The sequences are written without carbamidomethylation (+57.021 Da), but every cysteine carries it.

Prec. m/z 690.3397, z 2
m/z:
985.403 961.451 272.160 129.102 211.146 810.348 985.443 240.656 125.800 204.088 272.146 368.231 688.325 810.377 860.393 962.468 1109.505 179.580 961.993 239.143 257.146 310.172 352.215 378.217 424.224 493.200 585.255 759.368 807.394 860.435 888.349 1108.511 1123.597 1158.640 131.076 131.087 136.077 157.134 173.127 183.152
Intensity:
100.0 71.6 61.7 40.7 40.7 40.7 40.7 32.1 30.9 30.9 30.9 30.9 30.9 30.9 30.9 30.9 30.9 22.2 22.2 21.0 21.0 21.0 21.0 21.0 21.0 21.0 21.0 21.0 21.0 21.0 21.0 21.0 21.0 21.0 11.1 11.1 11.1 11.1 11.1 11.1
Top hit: SALM(+15.99)TTAYTNYK
ID confidence: high, 90%
PTMs: oxidation on M4; Elemental formula: C60H94N14O21S; Mass error: +15.2 ppm; Backbone bonds with an ion: 7 of 11; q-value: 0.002; Order not shown by the fragments: S1-L3, Y8-T9, Y11-K12
Assigned peaks: y2+ (310.172), y3+ (424.224), y5+ (688.325), y6+ (759.368), y7+ (860.435), y8+ (961.451), y9+ (1108.511), b3+ (272.160), y1-H2O+ (129.102), a2+ (131.076), imm(Y) (136.077), y8+ isotope (962.468)

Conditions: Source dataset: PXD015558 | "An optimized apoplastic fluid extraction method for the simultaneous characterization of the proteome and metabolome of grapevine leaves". Origin (species): Vitis vinifera. Conditions of this sample: material: leaf apoplastic fluid; extract: apoplastic proteins, methanol/ammonium acetate precipitated, in-gel trypsin digest. Protein digestion was performed with trypsin. The data come from TripleTOF 6600.